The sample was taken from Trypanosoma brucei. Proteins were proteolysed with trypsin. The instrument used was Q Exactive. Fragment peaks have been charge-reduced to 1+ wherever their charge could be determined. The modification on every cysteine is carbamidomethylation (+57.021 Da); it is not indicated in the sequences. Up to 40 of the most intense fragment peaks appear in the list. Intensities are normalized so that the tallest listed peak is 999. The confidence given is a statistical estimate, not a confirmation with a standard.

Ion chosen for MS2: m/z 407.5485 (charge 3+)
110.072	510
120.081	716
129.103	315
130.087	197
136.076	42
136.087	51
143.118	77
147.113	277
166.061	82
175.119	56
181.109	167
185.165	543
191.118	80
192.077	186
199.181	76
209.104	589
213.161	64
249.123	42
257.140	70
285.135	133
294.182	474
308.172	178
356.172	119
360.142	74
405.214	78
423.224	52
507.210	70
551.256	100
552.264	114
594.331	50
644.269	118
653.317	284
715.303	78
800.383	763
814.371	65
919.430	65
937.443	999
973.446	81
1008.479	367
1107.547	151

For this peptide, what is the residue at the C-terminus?
Lysine (K)

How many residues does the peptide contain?
Residue count: 10.

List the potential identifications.
LVAHFTEEFK (secure)

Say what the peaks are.
y1 147.113
y2 294.182
y3 423.224
y4 552.264
y5 653.317
y6 800.383
y7 937.443
y8 1008.479
y9 1107.547
b2 213.161
y1-18 129.103
y1-17 130.087
y3-18 405.214
y7-18 919.430
a2 185.165
AH-28 internal 181.109
AH internal 209.104
FT internal 249.123
HF-28 internal 257.140
HF internal 285.135
VAH internal 308.172
AHF internal 356.172
TEE internal 360.142
FTEE internal 507.210
immonium H 110.072
immonium F 120.081

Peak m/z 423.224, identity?
m/z 423.224 represents y3, namely the last 3 residues (EFK), charge 1+.

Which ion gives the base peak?
The peak at m/z 937.443 belongs to y7, i.e. the last 7 residues (HFTEEFK), charge 1+.